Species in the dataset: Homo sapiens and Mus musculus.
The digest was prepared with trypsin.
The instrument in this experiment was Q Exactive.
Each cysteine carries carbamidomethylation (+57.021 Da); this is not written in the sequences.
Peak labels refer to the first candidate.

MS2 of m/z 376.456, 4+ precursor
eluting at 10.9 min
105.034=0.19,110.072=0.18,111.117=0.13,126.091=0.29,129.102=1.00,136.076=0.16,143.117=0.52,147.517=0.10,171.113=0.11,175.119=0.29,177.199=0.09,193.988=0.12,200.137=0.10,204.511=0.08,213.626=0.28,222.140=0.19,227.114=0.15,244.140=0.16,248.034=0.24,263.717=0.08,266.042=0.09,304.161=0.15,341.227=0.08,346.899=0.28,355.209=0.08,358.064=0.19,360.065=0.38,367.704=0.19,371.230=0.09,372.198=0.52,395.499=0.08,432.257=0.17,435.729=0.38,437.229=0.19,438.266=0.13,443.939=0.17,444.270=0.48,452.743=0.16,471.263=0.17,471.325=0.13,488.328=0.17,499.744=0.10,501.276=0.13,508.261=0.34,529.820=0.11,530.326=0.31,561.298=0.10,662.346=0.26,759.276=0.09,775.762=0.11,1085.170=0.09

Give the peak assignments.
{"175.119": "y(1) +R", "304.161": "y(2) +E", "432.257": "y(3) +K", "561.298": "y(4) +E", "662.346": "y(5) +T", "452.743": "y(7)²⁺ +NK", "244.140": "b(2) +SR", "372.198": "b(3) +Q", "471.263": "b(4) +V", "508.261": "y(8)-NH3²⁺", "227.114": "b(2)-NH3"}

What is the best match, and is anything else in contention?
SRQVQNKTEKER [0.99]

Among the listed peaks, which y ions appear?
y1, y2, y3, y4, y5 and y7.

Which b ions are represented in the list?
b2, b3 and b4.

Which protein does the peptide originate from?
Nuclear pore complex protein Nup155 (NUP155, O75694, Homo sapiens), residues 884 to 895.

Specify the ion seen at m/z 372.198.
The peak at m/z 372.198 comes from b(3), that is, the first 3 residues (SRQ), charge 1+.